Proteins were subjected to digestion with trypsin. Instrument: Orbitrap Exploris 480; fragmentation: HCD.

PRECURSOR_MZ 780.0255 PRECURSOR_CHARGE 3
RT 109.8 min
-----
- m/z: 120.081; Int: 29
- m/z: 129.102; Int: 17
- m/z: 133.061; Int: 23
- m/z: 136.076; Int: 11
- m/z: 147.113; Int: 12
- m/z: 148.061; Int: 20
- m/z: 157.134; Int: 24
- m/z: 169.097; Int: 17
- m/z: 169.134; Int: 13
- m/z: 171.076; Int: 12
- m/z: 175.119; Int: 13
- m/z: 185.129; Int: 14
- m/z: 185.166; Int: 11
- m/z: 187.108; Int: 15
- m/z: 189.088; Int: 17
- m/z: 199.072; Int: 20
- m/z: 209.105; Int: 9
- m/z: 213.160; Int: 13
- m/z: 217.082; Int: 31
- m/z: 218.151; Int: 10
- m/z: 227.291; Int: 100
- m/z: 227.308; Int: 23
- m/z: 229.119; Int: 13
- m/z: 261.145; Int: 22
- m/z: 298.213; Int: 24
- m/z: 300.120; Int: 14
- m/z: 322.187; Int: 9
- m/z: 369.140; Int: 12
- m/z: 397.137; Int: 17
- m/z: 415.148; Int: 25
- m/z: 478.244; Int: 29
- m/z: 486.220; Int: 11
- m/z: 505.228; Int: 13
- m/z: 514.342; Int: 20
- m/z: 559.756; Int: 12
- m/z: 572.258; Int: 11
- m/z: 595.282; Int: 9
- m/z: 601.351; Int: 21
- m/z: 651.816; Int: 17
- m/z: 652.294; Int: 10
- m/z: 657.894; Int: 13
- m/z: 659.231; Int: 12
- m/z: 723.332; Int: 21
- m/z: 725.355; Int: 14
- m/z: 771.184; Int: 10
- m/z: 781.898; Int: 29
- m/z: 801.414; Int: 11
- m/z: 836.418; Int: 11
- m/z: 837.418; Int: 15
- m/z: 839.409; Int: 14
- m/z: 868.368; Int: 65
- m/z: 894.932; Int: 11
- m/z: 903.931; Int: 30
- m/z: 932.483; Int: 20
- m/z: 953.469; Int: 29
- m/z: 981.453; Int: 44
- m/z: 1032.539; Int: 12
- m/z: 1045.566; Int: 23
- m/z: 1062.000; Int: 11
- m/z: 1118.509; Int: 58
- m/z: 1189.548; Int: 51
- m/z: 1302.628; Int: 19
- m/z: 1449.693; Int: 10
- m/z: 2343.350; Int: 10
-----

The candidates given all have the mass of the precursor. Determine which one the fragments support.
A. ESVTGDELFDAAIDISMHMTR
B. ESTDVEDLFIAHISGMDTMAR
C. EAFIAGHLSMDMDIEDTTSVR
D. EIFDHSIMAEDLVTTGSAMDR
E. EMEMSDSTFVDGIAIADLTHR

Answer: B
Looking at matched b and y ions, we get 2 for A, 17 for B, 2 for C, 2 for D and 1 for E.

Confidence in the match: secure
Peak identities:
  120.081 imm F
  157.134 int. IA-CO
  175.119 y1
  185.129 int. IA
  189.088 a2
  199.072 b2-H2O
  209.105 int. AH
  217.082 b2
  229.119 int. VE
  300.120 b3-H2O
  322.187 int. IAH
  415.148 b4-H2O
  478.244 y4
  505.228 int. EDLF
  559.756 y10²⁺
  595.282 y11²⁺
  651.816 y12²⁺
  725.355 y13²⁺
  781.898 y14²⁺
  839.409 y15²⁺
  868.368 y8
  894.932 y16-H2O²⁺
  903.931 y16²⁺
  953.469 y17²⁺
  981.453 y9
  1118.509 y10
  1189.548 y11
  1302.628 y12
  1449.693 y13